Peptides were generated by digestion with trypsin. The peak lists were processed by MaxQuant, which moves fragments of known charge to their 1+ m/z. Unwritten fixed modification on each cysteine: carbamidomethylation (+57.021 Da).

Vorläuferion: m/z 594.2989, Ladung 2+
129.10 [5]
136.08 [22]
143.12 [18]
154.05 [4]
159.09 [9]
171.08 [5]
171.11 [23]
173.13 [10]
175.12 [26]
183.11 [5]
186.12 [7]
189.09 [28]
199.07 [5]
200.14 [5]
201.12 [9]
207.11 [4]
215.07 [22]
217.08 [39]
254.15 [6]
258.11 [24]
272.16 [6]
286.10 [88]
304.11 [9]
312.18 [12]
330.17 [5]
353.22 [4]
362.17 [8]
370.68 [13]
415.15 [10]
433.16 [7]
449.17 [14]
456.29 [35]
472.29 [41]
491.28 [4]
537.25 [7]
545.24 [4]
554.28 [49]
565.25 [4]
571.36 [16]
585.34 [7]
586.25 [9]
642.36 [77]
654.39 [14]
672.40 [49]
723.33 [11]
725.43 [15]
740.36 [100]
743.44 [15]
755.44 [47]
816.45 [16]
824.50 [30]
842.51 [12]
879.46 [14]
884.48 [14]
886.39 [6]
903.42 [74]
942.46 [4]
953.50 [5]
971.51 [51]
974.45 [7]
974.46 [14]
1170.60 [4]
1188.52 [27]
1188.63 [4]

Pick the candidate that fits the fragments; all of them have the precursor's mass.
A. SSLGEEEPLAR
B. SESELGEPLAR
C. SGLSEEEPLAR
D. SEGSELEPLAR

B fits best.

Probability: 99%
Labelled peaks: y1 at 175.12 | y4 at 456.29 | y6 at 642.36 | y7 at 755.44 | y8 at 884.48 | y9 at 971.51 | b2 at 217.08 | b3 at 304.11 | b4 at 433.16 | y9-H2O at 953.50 | b2-H2O at 199.07 | b3-H2O at 286.10 | b4-H2O at 415.15 | a2 at 189.09 | SEL internal at 330.17